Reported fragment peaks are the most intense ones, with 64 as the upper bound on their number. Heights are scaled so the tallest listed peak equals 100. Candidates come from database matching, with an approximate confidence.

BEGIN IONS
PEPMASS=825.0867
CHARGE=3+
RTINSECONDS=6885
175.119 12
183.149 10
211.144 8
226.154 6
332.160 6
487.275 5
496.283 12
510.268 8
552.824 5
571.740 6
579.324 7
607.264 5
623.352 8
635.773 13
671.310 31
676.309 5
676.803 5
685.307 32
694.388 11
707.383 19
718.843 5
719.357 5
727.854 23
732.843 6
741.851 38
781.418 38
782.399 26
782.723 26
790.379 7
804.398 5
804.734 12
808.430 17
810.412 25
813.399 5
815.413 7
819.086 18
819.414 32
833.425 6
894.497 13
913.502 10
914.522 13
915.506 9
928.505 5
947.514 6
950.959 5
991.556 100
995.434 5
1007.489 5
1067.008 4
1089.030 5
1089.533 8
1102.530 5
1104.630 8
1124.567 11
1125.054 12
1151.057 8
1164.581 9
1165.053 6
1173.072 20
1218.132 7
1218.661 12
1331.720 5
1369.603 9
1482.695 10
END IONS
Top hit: KPAYLSWEEAGVLPLSALTAYR plus a calcium ion in place of two protons (+37.947 Da), site not determined [0.90]
From protein: Oxidoreductase (BATR1942_07305, A0ABN3Z8R7); Position in protein: 126-147; Species: Bacillus atrophaeus
Annotation: 175.12: y1 +R; 510.27: y4 +TAY; 623.35: y5 +L; 694.39: y6 +A; 781.42: y7 +S; 894.50: y8 +L; 991.56: y9 +P; 496.28: y9++; 1104.63: y10 +L; 552.82: y10++; 950.96: y17++; 1007.49: y18++ +L; 1089.03: y19++ +Y; 1173.07: y21++ +PA; 226.15: b2 +KP; 571.74: b9++; 607.26: b10++ +A; 635.77: b11++ +G; 1369.60: b12 +V; 685.31: b12++; 1482.70: b13 +L; 741.85: b13++; 790.38: b14++ +P; 487.28: y9-H2O++; 995.43: b8-H2O; 676.31: b12-H2O++; 676.80: b12-NH3++; 732.84: b13-H2O++; 819.09: parent-H2O+++; 819.41: parent-NH3+++; 183.15: internal LP-CO; 211.14: internal LP; 332.16: internal PAY; 1089.53: y19++ isotope

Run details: The sample originates from Bacillus atrophaeus ATCC 9372. Sample details: strain: ATCC 9372; material: spores; extract: SDS-PAGE single band, trypsin digest. The peptides come from proteins digested with trypsin. Which instrument? Q Exactive HF.